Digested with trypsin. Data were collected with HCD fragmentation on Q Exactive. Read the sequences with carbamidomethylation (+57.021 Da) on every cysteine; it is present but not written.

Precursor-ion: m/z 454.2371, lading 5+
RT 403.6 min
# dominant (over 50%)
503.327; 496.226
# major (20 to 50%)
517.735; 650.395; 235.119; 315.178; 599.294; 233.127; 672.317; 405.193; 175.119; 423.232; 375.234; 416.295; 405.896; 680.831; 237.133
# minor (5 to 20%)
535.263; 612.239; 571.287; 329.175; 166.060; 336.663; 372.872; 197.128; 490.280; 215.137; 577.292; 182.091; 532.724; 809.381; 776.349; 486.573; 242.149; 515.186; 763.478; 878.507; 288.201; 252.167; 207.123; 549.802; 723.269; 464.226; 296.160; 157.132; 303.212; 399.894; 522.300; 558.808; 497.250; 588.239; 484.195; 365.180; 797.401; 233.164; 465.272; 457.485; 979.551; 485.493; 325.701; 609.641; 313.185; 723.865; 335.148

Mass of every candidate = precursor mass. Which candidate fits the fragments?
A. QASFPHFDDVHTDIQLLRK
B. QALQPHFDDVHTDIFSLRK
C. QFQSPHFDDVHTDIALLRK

Select B (QALQPHFDDVHTDIFSLRK). Tally of matched b and y ions: 2 for A, 17 for B and 2 for C.

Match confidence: very strong, 99%
Matched peaks: 182.091 b2-H2O | 252.167 y4++ | 296.160 b3-NH3 | 303.212 y2 | 313.185 b3 | 325.701 y5++ | 329.175 b6-H2O++ | 372.872 y9+++ | 405.896 y10+++ | 416.295 y3 | 423.232 b4-H2O | 490.280 y8++ | 503.327 y4 | 515.186 HFDD internal | 517.735 b9-H2O++ | 549.802 y9-H2O++ | 558.808 y9++ | 577.292 y14+++ | 609.641 y15+++ | 612.239 PHFDD internal | 650.395 y5 | 763.478 y6 | 809.381 b14++ | 878.507 y7 | 979.551 y8